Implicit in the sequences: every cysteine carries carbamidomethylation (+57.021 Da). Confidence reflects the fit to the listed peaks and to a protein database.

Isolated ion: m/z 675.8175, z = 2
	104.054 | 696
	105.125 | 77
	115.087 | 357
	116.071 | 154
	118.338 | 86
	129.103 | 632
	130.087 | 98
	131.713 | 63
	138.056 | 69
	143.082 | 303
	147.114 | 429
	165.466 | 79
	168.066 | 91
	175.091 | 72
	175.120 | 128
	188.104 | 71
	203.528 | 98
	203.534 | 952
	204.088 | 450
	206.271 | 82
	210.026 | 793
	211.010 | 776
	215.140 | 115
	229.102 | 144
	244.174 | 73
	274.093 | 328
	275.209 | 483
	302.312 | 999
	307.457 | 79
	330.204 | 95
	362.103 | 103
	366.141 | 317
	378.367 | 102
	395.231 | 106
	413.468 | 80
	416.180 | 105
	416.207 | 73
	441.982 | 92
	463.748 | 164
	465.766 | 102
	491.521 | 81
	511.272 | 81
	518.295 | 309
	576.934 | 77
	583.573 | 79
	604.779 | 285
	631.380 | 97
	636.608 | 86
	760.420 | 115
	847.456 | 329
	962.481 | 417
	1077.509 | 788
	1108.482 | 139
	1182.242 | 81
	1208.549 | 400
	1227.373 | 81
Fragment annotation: 147.114 (y1) | 275.209 (y2) | 518.295 (y5) | 631.380 (y6) | 760.420 (y7) | 847.456 (y8) | 962.481 (y9) | 1077.509 (y10) | 1208.549 (y11) | 604.779 (y11^2+) | 143.082 (b2) | 129.103 (y1-H2O) | 130.087 (y1-NH3) | 115.087 (a2) | 362.103 (int. MDD) | 104.054 (immonium M)
Proposed peptide: AAMDDSEIAGDKK
Posterior probability: 0.99
Formula: C54H91N15O23S | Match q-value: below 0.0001 | Protein: MICOS complex subunit MIC60 (IMMT, F1MXX0) | Species: Bos taurus | Order not shown by the fragments: A9-D11

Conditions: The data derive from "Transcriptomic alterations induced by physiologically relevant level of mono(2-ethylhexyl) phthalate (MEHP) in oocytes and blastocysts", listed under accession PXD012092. Sample origin: Bos taurus. enzyme=trypsin. Data were collected on Q Exactive.